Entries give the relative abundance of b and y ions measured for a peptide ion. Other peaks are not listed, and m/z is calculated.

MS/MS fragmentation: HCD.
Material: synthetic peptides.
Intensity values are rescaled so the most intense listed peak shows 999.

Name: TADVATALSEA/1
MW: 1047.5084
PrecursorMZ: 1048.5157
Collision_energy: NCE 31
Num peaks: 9
173.092 337 b2
288.119 999 b3
306.130 163 y3
387.187 402 b4
419.214 130 y4
458.225 727 b5
559.272 326 b6
630.309 402 b7
743.393 163 b8

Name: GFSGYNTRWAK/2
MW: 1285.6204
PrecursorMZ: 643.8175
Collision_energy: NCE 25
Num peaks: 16
147.113 230 y1
205.097 307 b2
218.150 77 y2
292.129 77 b3
404.229 77 y3
498.257 307 y8^2+
541.773 999 y9^2+
615.307 154 y10^2+
661.378 154 y5
775.421 307 y6
883.406 77 b8
938.484 154 y7
995.506 307 y8
1069.485 77 b9
1082.538 538 y9
1140.522 307 b10

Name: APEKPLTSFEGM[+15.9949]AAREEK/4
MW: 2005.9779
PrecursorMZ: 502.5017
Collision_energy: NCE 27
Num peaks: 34
147.113 123 y1
169.097 158 b2
276.155 140 y2
298.140 35 b3
318.689 53 b6^2+
369.213 88 b7^2+
395.185 105 y10^3+
424.196 35 y11^3+
425.708 18 y7^2+
426.235 35 b4
454.219 403 y8^2+
457.878 35 y12^3+
486.263 35 b9^2+
518.740 701 y9^2+
527.924 70 y14^3+
550.785 35 b10^2+
561.299 18 y4
570.622 158 y15^3+
592.274 631 y10^2+
613.637 228 y16^3+
632.336 35 y5
635.790 859 y11^2+
636.372 105 b6
645.988 999 y17^3+
686.314 280 y12^2+
703.373 70 y6
737.419 88 b7
742.856 35 y13^2+
791.383 736 y14^2+
824.451 123 b8
855.430 70 y15^2+
907.430 53 y8
919.951 18 y16^2+
1036.473 18 y9

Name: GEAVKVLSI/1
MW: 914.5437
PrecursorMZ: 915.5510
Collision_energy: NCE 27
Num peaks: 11
187.071 20 b2
219.134 20 y2
258.108 310 b3
357.177 440 b4
485.272 140 b5
559.381 210 y5
584.340 999 b6
658.450 40 y6
697.424 779 b7
729.487 40 y7
784.456 320 b8

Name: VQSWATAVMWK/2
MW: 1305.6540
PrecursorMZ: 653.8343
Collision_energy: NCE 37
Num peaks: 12
147.113 370 y1
228.134 999 b2
315.166 250 b3
333.192 949 y2
464.233 859 y3
563.301 330 y4
572.283 20 b5
634.338 260 y5
735.386 370 y6
806.423 430 y7
992.502 130 y8
1079.534 260 y9

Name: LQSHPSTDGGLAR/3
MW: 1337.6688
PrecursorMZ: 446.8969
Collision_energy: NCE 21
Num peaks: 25
175.119 20 y1
237.145 30 y5^2+
242.150 220 b2
246.156 60 y2
294.659 20 y6^2+
325.666 60 b6^2+
345.182 20 y7^2+
359.240 30 y3
376.190 20 b7^2+
416.262 60 y4
433.704 100 b8^2+
437.225 480 y9^2+
462.215 20 b9^2+
466.241 120 b4
473.283 190 y5
505.754 50 y10^2+
549.270 999 y11^2+
588.310 110 y6
613.300 579 y12^2+
689.358 90 y7
751.373 10 b7
776.390 30 y8
866.400 20 b8
873.442 230 y9
980.443 10 b10

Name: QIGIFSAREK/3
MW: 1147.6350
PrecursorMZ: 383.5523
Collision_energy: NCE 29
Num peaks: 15
147.113 60 y1
242.150 10 b2
252.150 10 y4^2+
276.155 10 y2
295.666 110 y5^2+
369.201 539 y6^2+
425.743 40 y7^2+
432.257 60 y3
454.253 210 y8^2+
501.772 70 b9^2+
503.294 340 y4
510.795 10 y9^2+
590.326 999 y5
737.394 709 y6
907.500 30 y8

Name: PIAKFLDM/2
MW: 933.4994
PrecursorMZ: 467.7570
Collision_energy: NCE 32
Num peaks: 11
150.058 889 y1
211.144 569 b2
265.085 609 y2
282.181 310 b3
393.231 220 b7^2+
410.276 300 b4
525.238 210 y4
557.345 250 b5
653.333 300 y5
724.370 999 y6
837.454 300 y7

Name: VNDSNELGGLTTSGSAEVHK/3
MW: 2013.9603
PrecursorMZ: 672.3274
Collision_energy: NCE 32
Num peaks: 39
147.113 120 y1
214.119 410 b2
284.172 569 y2
292.164 20 y5^2+
329.146 150 b3
335.680 30 y6^2+
364.190 60 y7^2+
383.240 240 y3
407.706 100 y8^2+
416.178 40 b4
458.230 120 y9^2+
508.754 110 y10^2+
512.283 130 y4
530.221 50 b5
565.296 40 y11^2+
583.320 150 y5
593.807 30 y12^2+
622.318 150 y13^2+
659.263 160 b6
670.352 240 y6
678.859 130 y14^2+
727.373 729 y7
743.381 30 y15^2+
772.347 60 b7
800.402 50 y16^2+
814.405 999 y8
829.369 20 b8
843.918 50 y17^2+
886.390 160 b9
901.432 80 y18^2+
915.453 719 y9
958.453 80 y19^2+
999.474 80 b10
1016.501 629 y10
1129.585 80 y11
1186.606 130 y12
1243.628 420 y13
1356.712 110 y14
1485.754 20 y15

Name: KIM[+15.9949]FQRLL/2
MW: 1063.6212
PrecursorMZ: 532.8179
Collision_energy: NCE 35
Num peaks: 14
132.102 146 y1
242.186 219 b2
245.186 49 y2
389.222 98 b3
401.287 146 y3
410.729 244 b6^2+
412.228 24 y6^2+
467.271 98 b7^2+
468.770 49 y7^2+
529.346 292 y4
664.349 24 b5
676.414 829 y5
823.449 999 y6
936.534 439 y7

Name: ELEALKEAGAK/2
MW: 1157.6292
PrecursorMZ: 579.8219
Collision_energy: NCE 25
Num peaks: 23
147.113 270 y1
218.150 80 y2
243.134 559 b2
275.171 130 y3
346.208 390 y4
358.719 40 y7^2+
372.177 330 b3
394.237 240 y8^2+
443.214 260 b4
458.759 889 y9^2+
475.251 390 y5
515.301 699 y10^2+
556.298 190 b5
603.346 879 y6
684.393 20 b6
716.430 669 y7
787.467 969 y8
813.435 180 b7
884.472 50 b8
916.510 999 y9
941.494 30 b9
1012.531 180 b10
1029.594 30 y10

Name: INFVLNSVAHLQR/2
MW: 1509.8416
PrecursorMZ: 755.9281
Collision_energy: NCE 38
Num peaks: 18
175.119 160 y1
228.134 999 b2
303.178 90 y2
375.203 420 b3
405.733 10 y7^2+
416.262 110 y3
462.754 20 y8^2+
474.271 50 b4
519.296 30 y9^2+
553.320 170 y4
624.358 220 y5
723.426 130 y6
810.458 220 y7
924.501 470 y8
1037.585 629 y9
1136.653 200 y10
1283.722 90 y11
1397.765 20 y12

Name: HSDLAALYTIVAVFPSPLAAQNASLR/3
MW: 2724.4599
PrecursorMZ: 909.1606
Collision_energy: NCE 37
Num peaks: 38
175.119 110 y1
225.098 40 b2
288.203 30 y2
298.145 10 b6^2+
340.125 50 b3
354.687 80 b7^2+
375.235 50 y3
436.219 190 b8^2+
446.272 80 y4
453.209 60 b4
486.743 420 b9^2+
520.796 110 y10^2+
524.246 160 b5
543.285 130 b10^2+
560.315 100 y5
592.819 90 b11^2+
595.283 490 b6
612.838 10 y12^2+
628.338 20 b12^2+
688.374 70 y6
708.367 659 b7
759.411 150 y7
830.448 240 y8
843.448 50 b16^2+
871.431 280 b8
943.532 70 y9
972.479 430 b9
1040.585 240 y10
1085.563 190 b10
1127.617 130 y11
1184.631 90 b11
1224.670 999 y12
1255.668 100 b12
1354.737 40 b13
1371.738 240 y13
1470.806 70 y14
1541.844 30 y15
1640.912 10 y16

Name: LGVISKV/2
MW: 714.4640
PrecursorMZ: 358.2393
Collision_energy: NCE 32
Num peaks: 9
118.086 50 y1
171.113 380 b2
246.181 709 y2
270.181 320 b3
273.186 20 y5^2+
333.213 999 y3
446.297 500 y4
545.366 130 y5
602.387 450 y6